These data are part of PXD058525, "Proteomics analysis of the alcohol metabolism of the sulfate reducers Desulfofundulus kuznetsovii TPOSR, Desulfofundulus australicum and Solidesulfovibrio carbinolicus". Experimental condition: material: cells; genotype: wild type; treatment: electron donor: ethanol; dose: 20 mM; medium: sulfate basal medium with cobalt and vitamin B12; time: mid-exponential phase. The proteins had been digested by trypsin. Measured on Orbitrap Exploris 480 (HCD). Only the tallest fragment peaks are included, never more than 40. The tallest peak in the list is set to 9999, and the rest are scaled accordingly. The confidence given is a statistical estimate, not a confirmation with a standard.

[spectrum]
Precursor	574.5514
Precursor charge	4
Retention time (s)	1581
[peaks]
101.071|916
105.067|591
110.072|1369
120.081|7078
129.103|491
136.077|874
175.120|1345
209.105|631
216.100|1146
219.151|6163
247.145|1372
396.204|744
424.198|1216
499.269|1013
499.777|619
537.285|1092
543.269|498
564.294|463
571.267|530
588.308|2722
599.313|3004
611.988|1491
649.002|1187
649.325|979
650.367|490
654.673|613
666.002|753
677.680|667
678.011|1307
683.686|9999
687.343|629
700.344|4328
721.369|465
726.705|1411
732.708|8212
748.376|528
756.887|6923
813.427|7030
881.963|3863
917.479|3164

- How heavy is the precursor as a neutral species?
  By the relation M = (m/z − 1.00728) × 4, M is 2294.176 Da.

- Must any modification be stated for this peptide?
  The answer is no.

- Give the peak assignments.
  175.120 -> y1; 499.269 -> y7 2+; 599.313 -> y9 2+; 700.344 -> y11 2+; 756.887 -> y12 2+; 813.427 -> y13 2+; 881.963 -> y14 2+; 588.308 -> y14 3+; 917.479 -> y15 2+; 611.988 -> y15 3+; 654.673 -> y16 3+; 683.686 -> y17 3+; 732.708 -> y18 3+; 247.145 -> b2; 424.198 -> y3-NH3; 748.376 -> y12-NH3 2+; 219.151 -> a2; 209.105 -> int(AH); 216.100 -> int(SQ); 101.071 -> immonium Q; 110.072 -> immonium H; 120.081 -> immonium F

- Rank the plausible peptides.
  VFSQAHLISDAELWRTHER
How sure: 99%